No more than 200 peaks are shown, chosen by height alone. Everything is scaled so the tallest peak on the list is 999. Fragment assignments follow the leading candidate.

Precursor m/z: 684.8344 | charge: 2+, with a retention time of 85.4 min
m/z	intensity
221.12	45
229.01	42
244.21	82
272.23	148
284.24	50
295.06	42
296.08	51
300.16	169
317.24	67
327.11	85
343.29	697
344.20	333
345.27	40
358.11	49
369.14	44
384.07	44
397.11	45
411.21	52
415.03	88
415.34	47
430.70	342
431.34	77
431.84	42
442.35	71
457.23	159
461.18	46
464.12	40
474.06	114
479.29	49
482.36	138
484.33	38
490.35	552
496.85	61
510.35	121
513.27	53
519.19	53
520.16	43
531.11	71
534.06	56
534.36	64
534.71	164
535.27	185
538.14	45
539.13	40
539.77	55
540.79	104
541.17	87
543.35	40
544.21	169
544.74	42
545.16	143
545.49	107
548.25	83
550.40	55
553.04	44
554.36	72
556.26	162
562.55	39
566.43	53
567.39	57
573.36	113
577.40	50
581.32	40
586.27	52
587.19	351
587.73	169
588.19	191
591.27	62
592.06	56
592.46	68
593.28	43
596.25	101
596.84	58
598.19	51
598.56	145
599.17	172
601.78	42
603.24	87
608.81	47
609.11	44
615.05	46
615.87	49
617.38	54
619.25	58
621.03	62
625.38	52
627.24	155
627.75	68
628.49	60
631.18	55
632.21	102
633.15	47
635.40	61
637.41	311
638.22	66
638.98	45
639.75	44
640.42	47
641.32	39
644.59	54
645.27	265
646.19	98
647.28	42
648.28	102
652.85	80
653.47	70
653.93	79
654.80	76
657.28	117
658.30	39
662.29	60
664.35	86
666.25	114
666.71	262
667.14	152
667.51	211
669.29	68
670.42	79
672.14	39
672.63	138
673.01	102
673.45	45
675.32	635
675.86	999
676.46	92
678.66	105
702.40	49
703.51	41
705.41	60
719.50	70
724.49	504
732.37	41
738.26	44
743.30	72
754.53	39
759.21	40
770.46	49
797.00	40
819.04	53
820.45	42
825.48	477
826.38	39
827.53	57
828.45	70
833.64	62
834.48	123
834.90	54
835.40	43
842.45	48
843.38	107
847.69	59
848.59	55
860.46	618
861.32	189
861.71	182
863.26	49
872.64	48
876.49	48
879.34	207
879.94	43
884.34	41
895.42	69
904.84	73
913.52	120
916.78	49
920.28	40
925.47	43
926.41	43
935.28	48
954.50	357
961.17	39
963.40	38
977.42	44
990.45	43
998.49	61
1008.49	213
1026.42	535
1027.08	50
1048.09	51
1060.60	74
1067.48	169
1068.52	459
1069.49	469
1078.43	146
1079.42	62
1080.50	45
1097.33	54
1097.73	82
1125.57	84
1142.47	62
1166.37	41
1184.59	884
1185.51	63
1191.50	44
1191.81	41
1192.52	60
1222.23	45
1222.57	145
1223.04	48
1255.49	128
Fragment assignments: 343.29: y3, 490.35: y4, 637.41: y5, 724.49: y6, 825.48: y7, 954.50: y8, 1069.49: y9, 535.27: y9^2, 1184.59: y10, 1255.49: y11, 300.16: b3, 544.21: b5, 645.27: b6, 732.37: b7, 879.34: b8, 1026.42: b9, 1222.57: b11, 627.24: b6-18, 1008.49: b9-18, 272.23: a3, 675.86: prec-18^2, 638.22: y5 isotope, 646.19: b6 isotope, 826.38: y7 isotope, 1185.51: y10 isotope
Assignment: IADDETSFFPVK (very high)
Modified residues: none
Chemical formula: C63H93N13O21
Precursor error: -4.9 ppm
Intensity explained: 35%
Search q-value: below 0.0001
Source protein: MIR domain-containing protein (AB1Y20_000761, A0AB34K5R9)
Location: 2533-2544
Species: Prymnesium parvum
Observed mass: 1367.654 Da
Order not shown by the fragments: P10-V11

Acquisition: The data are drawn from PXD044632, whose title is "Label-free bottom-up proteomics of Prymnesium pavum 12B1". Organism(s): Prymnesium parvum. The digestion used trypsin. Instrument = Orbitrap Fusion; fragmentation = CID. The fragment scans are low resolution (about ±0.5 m/z).